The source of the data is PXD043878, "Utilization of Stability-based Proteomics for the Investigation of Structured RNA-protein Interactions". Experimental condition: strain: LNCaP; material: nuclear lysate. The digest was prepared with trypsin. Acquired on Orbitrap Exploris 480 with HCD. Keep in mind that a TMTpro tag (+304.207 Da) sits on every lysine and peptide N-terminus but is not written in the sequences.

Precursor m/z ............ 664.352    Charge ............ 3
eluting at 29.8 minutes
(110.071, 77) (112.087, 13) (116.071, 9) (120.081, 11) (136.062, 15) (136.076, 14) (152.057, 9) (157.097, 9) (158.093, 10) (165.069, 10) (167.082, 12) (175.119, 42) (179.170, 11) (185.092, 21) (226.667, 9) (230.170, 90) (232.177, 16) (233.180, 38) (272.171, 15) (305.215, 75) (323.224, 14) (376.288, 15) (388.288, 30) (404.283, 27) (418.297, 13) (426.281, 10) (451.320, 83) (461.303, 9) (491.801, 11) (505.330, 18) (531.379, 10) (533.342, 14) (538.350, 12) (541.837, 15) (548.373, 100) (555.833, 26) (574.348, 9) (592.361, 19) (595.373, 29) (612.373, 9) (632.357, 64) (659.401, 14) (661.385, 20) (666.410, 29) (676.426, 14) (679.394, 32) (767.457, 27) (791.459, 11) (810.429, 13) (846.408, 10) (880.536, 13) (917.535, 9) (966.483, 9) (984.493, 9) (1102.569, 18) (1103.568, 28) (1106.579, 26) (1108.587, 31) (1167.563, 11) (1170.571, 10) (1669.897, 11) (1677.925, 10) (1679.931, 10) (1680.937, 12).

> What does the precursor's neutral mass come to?
Mass (neutral) 1990.034 Da, computed as (m/z − 1.00728) × 3.

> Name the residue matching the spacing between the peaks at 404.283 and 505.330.
The step is 101.047; threonine (T) has residue mass 101.048 and matches it.

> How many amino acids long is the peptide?
13 residues in total.

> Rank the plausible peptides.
{"VTSSMSSPSM[Oxidation]QPK": "firm, 99%"}

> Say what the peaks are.
y2 at 548.373, y1 at 451.320, cleaved tag at 305.215, b4 at 679.394, b1 at 404.283, b4-H2O at 661.385, b3 at 592.361, b2 at 505.330, a1 at 376.288, y3 at 676.426, y3-NH3 at 659.401, b5 at 810.429, b3-H2O at 574.348, b7 at 984.493, b7-H2O at 966.483

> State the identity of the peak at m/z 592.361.
The ion at m/z 592.361 is b3, corresponding to the first 3 residues (VTS), charge 1+.

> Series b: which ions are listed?
b1, b2, b3, b4, b5 and b7.

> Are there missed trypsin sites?
No missed cleavages.